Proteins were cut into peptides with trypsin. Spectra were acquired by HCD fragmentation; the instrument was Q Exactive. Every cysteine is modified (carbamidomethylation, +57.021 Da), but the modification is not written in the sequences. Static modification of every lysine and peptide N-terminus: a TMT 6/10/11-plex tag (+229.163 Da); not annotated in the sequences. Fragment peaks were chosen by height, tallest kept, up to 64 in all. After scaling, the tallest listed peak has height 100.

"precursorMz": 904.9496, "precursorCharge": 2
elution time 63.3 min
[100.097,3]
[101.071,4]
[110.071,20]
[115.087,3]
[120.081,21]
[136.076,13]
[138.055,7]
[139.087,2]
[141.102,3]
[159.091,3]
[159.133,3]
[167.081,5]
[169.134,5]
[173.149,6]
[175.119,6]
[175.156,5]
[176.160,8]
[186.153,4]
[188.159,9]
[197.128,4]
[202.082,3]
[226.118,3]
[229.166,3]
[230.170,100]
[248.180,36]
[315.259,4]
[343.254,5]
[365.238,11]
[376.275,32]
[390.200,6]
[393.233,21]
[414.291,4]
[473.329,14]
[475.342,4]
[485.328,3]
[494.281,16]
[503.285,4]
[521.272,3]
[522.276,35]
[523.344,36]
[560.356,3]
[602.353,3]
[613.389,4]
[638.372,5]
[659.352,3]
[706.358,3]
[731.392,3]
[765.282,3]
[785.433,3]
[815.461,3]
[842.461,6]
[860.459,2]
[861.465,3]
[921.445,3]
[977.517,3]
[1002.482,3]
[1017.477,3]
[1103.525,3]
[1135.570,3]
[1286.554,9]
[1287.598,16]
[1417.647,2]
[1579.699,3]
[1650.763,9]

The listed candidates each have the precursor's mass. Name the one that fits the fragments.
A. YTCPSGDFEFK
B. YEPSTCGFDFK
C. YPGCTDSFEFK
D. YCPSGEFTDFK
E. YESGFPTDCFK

Answer: B

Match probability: 99%
Assigned peaks:
120.08 immonium F
136.08 immonium Y
230.17 intact tag
365.24 a1
376.28 y1
393.23 b1
494.28 a2
522.28 b2
523.34 y2
638.37 y3
706.36 b4
785.43 y4
842.46 y5
1002.48 y6
1286.55 b9